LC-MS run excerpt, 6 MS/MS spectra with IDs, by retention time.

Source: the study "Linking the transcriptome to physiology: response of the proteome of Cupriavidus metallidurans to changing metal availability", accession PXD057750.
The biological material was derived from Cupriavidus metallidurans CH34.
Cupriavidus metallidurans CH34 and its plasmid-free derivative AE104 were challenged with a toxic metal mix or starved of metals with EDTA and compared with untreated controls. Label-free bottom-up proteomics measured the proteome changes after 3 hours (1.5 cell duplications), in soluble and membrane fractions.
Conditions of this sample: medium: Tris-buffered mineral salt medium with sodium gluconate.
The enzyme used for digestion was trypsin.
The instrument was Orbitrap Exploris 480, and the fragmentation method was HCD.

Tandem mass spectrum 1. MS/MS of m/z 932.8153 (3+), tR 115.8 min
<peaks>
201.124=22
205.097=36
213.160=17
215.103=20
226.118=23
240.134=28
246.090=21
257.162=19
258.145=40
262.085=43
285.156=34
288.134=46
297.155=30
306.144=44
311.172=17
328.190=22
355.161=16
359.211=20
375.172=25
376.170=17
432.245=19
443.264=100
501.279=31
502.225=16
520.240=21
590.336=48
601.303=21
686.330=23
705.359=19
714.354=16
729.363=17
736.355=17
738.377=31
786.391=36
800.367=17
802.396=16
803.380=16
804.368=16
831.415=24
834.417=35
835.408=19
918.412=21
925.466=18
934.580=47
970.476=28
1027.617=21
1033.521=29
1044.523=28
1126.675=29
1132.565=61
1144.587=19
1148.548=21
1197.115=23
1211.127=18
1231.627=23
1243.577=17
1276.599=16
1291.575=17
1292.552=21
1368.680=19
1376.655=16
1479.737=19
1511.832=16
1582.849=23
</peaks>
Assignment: FGTVDVLVNNAGIQHVAQVEDFPAQK (prob. 0.90)
Formula: C125H194N34O39
Share of listed intensity explained: 34%
Protein's organism: Cupriavidus metallidurans
Measured neutral mass: 2795.424 Da
Ions assigned: 205.097 (b2), 257.162 (y2-H2O), 258.145 (y2-NH3), 288.134 (b3-H2O), 297.155 (internal PAQ), 306.144 (b3), 443.264 (y4), 502.225 (b5-H2O), 520.240 (b5), 590.336 (y5), 601.303 (b6-H2O), 705.359 (y6), 1132.565 (y10), 1231.627 (y11), 1368.680 (y12), 1479.737 (y13-NH3)

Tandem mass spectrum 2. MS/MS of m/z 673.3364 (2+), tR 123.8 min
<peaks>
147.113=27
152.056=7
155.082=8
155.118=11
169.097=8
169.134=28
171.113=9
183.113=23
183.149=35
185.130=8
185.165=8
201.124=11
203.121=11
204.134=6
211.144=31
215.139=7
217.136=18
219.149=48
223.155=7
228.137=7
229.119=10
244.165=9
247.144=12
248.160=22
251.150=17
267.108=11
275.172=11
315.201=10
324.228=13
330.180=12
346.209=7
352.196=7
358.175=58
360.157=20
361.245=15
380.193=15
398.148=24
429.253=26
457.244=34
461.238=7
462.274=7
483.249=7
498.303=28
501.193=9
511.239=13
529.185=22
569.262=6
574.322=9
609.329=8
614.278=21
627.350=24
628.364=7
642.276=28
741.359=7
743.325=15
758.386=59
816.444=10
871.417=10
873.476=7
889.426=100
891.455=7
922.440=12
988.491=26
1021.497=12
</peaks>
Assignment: (-17.03)-QVFVMMEHLTK (prob. 0.99)
Formula: C61H96N14O16S2
Share of listed intensity explained: 57%
Protein's organism: Cupriavidus metallidurans
Measured neutral mass: 1344.658 Da
Ions assigned: 147.113 (y1), 183.113 (a2), 215.139 (internal LT), 219.149 (internal VF-CO), 223.155 (internal HL-CO), 247.144 (internal VF), 248.160 (y2), 251.150 (internal HL), 267.108 (internal EH), 330.180 (a3), 346.209 (internal VFV), 352.196 (internal HLT), 358.175 (b3), 361.245 (y3), 380.193 (internal EHL), 398.148 (internal MEH), 457.244 (b4), 498.303 (y4), 529.185 (internal MMEH), 609.329 (y5-H2O), 627.350 (y5), 741.359 (y6-NH3), 758.386 (y6), 871.417 (y7-H2O), 889.426 (y7), 988.491 (y8)

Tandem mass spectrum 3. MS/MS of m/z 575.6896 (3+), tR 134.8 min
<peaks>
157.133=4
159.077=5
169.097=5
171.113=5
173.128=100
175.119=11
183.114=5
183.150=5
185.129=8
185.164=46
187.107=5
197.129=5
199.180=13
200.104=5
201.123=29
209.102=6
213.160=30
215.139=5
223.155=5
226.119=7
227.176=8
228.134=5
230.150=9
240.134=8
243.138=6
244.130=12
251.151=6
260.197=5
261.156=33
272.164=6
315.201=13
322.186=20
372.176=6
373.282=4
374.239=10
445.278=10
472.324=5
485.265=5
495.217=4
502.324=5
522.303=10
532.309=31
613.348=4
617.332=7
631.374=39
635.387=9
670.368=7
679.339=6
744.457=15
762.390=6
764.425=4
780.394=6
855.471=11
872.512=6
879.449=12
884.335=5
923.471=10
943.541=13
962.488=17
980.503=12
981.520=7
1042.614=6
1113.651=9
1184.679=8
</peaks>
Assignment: VLVTKAAVAQIEELLK (prob. 0.99)
Formula: C79H141N19O23
Share of listed intensity explained: 28%
Protein's organism: Cupriavidus metallidurans
Measured neutral mass: 1724.047 Da
Ions assigned: 185.164 (a2), 213.160 (b2), 260.197 (y2), 372.176 (internal IEE), 373.282 (y3), 502.324 (y4), 613.348 (y5-H2O), 631.374 (y5), 744.457 (y6), 855.471 (y7-NH3), 872.512 (y7), 943.541 (y8), 1042.614 (y9), 1113.651 (y10), 1184.679 (y11)
Apparently also in the isolation window: TVLAHLENTIVSALNK, charge 3, m/z 575.00; its peaks: 201.123 (b2), 261.156 (y2), 374.239 (y3), 445.278 (y4), 522.303 (b5), 532.309 (y5), 635.387 (b6), 764.425 (b7)

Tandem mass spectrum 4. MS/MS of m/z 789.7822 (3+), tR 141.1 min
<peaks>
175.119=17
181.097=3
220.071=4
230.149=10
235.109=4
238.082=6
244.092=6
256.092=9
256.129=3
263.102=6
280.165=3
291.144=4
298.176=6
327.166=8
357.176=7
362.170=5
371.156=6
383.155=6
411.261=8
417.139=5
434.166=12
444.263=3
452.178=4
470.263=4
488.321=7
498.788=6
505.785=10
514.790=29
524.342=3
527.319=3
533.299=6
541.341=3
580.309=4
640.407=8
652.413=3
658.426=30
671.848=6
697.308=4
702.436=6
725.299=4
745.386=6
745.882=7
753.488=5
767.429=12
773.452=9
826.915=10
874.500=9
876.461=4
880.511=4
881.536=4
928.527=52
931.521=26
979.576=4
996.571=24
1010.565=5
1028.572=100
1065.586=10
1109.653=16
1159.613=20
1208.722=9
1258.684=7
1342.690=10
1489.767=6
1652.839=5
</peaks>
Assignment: TKPTVILQDLVMPGTDGLTLVR (prob. 0.99)
Formula: C105H183N27O32S
Share of listed intensity explained: 63%
Protein's organism: Cupriavidus metallidurans
Measured neutral mass: 2366.325 Da
Ions assigned: 175.119 (y1), 230.149 (b2), 244.092 (internal QD), 256.129 (internal PGT), 280.165 (internal PTV-H2O), 298.176 (internal PTV), 357.176 (internal LQD), 371.156 (internal PGTD), 411.261 (internal PTVI), 470.263 (internal ILQD), 488.321 (y4), 498.788 (b9++), 505.785 (y10-H2O++), 514.790 (y10++), 524.342 (internal PTVIL), 527.319 (b5), 580.309 (y11++), 640.407 (b6), 658.426 (y6), 753.488 (b7), 773.452 (y7), 874.500 (y8), 881.536 (b8), 931.521 (y9), 996.571 (b9), 1010.565 (y10-H2O), 1028.572 (y10), 1109.653 (b10), 1159.613 (y11), 1208.722 (b11), 1258.684 (y12)

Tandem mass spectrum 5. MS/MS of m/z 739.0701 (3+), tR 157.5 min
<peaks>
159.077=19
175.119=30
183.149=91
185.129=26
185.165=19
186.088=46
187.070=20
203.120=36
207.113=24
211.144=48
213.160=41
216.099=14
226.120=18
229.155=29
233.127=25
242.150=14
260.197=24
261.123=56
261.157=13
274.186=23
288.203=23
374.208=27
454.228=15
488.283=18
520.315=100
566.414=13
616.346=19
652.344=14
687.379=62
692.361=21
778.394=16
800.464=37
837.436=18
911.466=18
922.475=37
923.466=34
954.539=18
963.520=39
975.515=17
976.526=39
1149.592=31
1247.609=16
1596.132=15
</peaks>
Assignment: VLLAGLDAEALDAYLAQAELR (prob. 0.90)
Formula: C99H163N25O32
Share of listed intensity explained: 26%
Protein's organism: Cupriavidus metallidurans
Measured neutral mass: 2214.188 Da
Ions assigned: 175.119 (y1), 185.165 (a2), 213.160 (b2), 242.150 (internal LAG), 288.203 (y2), 488.283 (y4), 616.346 (y5), 687.379 (y6), 800.464 (y7), 963.520 (y8), 1149.592 (y10)

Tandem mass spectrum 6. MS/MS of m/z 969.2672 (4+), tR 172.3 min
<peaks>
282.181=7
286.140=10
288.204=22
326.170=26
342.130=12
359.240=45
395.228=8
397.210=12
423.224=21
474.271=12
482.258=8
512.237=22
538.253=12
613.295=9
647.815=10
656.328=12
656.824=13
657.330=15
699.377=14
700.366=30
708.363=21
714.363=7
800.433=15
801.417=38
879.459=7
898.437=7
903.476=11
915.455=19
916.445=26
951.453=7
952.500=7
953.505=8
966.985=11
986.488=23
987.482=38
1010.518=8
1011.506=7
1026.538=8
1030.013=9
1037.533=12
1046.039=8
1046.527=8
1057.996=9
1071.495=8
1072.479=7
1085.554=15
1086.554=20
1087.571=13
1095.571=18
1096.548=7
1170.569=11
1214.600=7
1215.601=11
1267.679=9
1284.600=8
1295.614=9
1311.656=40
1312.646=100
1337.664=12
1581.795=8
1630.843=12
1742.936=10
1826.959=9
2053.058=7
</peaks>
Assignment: AVDPEPVPTLTLEAIRDDASVFLLPEVADTPENALR (prob. 0.90)
Formula: C172H277N43O58
Share of listed intensity explained: 58%
Protein's organism: Cupriavidus metallidurans
Measured neutral mass: 3873.040 Da
Ions assigned: 286.140 (b3), 288.204 (y2), 326.170 (internal EPV), 342.130 (internal DPE), 359.240 (y3), 395.228 (internal PVPT), 397.210 (internal PEVA), 423.224 (internal PEPV), 512.237 (b5), 647.815 (y12-NH3++), 656.328 (y12++), 656.824 (y12++ iso1), 657.330 (y12++ iso2), 699.377 (y6), 708.363 (b7), 800.433 (y7), 898.437 (y8-NH3), 915.455 (y8), 952.500 (y26+++), 966.985 (b18++), 986.488 (y9), 1037.533 (b20-NH3++), 1046.039 (b20++), 1085.554 (y10), 1086.554 (y20++), 1095.571 (b21++), 1214.600 (y11), 1311.656 (y12), 1312.646 (y24-NH3++)